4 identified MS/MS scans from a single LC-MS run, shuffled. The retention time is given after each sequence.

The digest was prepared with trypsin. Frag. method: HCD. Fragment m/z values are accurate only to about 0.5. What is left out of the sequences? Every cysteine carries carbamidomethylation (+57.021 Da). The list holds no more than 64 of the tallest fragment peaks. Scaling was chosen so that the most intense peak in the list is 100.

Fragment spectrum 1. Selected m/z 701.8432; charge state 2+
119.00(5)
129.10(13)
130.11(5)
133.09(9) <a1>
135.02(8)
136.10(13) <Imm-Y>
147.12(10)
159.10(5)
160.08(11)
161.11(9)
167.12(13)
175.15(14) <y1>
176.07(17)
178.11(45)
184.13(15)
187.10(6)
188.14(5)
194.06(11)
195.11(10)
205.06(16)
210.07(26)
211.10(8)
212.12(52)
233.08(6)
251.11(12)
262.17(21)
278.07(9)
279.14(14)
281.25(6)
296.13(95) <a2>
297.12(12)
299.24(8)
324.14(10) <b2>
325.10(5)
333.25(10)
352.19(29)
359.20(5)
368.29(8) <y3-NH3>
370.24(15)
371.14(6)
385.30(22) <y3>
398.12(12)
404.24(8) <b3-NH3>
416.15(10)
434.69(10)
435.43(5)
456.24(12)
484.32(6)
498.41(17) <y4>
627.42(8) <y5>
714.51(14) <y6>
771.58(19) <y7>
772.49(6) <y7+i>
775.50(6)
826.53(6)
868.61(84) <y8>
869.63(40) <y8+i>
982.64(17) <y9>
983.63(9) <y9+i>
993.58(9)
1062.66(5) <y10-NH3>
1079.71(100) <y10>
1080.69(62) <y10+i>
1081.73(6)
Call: CYPNPGSELPLR - 0.99
RT (min): 56.3

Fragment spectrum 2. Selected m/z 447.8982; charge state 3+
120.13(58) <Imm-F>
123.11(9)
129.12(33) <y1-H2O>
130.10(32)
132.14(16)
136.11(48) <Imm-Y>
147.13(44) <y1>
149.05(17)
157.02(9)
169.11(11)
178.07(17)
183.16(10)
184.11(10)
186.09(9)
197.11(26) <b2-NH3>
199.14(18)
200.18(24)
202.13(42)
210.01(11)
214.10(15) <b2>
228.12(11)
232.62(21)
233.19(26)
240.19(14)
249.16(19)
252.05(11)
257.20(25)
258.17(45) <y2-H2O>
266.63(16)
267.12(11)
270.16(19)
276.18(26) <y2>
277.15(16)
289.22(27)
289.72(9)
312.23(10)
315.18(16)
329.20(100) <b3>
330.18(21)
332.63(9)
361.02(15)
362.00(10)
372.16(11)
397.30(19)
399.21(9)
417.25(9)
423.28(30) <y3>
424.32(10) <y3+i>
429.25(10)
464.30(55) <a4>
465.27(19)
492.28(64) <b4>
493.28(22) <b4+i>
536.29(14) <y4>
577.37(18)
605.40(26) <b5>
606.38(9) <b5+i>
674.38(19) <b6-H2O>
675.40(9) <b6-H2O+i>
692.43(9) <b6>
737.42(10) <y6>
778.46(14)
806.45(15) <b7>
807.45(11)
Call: GRDYLSNIFEK - 0.99
RT (min): 61.2

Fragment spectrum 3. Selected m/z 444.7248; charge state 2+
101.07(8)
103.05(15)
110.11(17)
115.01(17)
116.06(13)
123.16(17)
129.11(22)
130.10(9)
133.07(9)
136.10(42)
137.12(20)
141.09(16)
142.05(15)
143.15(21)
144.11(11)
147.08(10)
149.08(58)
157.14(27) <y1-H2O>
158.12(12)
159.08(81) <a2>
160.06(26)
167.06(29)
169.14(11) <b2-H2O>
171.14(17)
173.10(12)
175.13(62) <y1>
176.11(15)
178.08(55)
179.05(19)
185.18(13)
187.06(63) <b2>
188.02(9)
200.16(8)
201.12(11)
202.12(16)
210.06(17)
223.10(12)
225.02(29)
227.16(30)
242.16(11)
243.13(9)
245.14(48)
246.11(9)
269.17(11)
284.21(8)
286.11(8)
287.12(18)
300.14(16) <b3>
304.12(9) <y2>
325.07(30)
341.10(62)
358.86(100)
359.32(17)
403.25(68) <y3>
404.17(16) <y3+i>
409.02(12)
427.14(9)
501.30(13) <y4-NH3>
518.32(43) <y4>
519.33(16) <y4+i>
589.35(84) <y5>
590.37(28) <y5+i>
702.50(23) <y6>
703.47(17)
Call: DALADVER - 0.99
RT (min): 35.3

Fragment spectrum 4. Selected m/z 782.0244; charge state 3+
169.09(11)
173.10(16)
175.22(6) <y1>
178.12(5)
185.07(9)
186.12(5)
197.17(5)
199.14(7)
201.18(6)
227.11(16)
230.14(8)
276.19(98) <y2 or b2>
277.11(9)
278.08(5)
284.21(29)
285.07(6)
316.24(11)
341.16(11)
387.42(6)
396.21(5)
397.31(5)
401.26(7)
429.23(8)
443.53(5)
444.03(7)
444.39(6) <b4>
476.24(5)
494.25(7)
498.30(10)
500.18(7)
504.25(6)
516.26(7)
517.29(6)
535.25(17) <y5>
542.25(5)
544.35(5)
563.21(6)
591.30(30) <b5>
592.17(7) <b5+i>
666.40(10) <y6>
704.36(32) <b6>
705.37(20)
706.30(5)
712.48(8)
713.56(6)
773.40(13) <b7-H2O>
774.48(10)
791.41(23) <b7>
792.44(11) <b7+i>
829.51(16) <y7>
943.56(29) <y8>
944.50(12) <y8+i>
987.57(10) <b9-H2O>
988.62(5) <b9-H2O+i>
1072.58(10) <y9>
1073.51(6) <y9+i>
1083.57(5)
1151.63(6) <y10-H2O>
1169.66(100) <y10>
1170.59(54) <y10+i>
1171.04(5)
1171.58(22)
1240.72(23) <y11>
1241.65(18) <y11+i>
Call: CDPAFLSITVAPENYMGSDTR - 0.99
RT (min): 84.0